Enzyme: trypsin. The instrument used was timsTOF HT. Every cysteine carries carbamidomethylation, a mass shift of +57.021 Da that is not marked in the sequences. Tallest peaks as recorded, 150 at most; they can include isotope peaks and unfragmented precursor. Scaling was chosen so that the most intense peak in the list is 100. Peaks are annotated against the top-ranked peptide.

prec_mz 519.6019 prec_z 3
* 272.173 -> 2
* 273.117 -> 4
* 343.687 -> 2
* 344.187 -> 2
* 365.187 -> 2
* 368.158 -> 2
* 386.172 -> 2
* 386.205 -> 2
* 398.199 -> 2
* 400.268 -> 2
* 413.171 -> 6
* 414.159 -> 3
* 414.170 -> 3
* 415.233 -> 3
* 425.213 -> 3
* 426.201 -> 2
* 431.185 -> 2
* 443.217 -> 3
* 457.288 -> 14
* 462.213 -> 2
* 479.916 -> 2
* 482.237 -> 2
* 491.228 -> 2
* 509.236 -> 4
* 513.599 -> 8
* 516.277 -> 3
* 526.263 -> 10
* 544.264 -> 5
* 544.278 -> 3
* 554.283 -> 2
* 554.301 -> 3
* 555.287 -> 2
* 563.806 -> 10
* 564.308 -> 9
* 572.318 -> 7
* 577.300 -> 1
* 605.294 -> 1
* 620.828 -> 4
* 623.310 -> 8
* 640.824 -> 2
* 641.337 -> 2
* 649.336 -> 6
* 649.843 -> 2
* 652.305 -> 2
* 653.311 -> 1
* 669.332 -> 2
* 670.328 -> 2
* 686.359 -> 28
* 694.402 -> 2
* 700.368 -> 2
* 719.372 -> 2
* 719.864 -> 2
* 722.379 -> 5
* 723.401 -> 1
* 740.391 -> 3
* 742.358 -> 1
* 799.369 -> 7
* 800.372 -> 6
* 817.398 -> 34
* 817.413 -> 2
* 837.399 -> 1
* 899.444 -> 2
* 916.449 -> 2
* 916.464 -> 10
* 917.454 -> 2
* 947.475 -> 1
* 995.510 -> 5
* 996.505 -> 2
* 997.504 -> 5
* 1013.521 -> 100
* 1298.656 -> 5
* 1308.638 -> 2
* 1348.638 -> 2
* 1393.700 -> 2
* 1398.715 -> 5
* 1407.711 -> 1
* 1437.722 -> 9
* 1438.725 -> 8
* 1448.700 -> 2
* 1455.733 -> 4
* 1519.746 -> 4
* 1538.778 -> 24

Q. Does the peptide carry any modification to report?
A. No, there is none to report.

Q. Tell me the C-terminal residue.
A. Residue: arginine (R).

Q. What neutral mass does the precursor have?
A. That works out to 1555.784 Da: (m/z − 1.00728) × 3.

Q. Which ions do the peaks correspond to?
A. y2 = 272.173; int TGN = 273.117; y6++ = 343.687; int TGNL = 386.205; y3 = 400.268; b5-H2O = 413.171; b5-NH3 = 414.159; b5 = 431.185; y4 = 457.288; prec-H2O+++ = 513.599; a6 = 516.277; b6-H2O = 526.263; b6 = 544.278; y5-H2O = 554.301; y10++ = 563.806; y10++ iso1 = 564.308; y5 = 572.318; y11++ = 620.828; b7-H2O = 623.310; y12-NH3++ = 640.824; b7 = 641.337; y12++ = 649.336; y12++ iso1 = 649.843; y6-NH3 = 669.332; y6 = 686.359; y14-H2O++ = 719.372; y14-NH3++ = 719.864; b8-H2O = 722.379; b8 = 740.391; y7 = 817.398; y8-NH3 = 899.444; y8 = 916.464; y9-H2O = 995.510; y9-H2O iso1 = 996.505; y9 = 1013.521; y13 = 1398.715; y14-H2O = 1437.722; y14-H2O iso1 = 1438.725; y14 = 1455.733

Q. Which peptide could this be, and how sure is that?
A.
1. TGTGNLPVMNDGKPR (almost certain)